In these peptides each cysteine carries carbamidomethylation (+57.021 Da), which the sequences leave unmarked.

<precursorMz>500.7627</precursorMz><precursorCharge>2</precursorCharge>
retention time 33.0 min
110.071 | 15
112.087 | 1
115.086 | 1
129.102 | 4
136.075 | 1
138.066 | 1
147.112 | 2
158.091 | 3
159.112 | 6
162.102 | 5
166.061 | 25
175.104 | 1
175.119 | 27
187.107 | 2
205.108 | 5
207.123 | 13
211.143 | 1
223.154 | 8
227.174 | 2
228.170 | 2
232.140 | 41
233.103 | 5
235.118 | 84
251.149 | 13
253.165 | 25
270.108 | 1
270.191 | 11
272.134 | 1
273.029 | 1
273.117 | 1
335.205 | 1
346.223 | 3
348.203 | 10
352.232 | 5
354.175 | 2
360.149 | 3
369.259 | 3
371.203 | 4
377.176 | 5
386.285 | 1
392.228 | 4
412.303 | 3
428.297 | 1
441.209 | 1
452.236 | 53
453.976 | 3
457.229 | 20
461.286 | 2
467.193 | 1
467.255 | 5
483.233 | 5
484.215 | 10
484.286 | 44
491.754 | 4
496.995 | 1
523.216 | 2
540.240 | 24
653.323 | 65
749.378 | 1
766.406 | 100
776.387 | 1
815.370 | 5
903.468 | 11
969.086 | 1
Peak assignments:
- 175.119: y1
- 377.176: y3
- 540.240: y4
- 653.323: y5
- 766.406: y6
- 903.468: y7
- 452.236: y7++
- 235.118: b2
- 348.203: b3
- 461.286: b4
- 158.091: y1-NH3
- 272.134: y2-H2O
- 273.117: y2-NH3
- 360.149: y3-NH3
- 523.216: y4-NH3
- 749.378: y6-NH3
- 207.123: a2
- 491.754: prec-H2O++
- 223.154: internal HL-CO
- 227.174: internal LL
- 251.149: internal HL
- 110.071: immonium H
- 112.087: immonium R-NH3
- 136.075: immonium Y
Best candidate: PHLLYSDR
Probability correct: 99%
Modified residues: none; Chemical formula: C45H69N13O13; Intensity explained: 63%; Residues the ladder does not order: S6-D7

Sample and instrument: Source species: Homo sapiens. Fragmentation: HCD.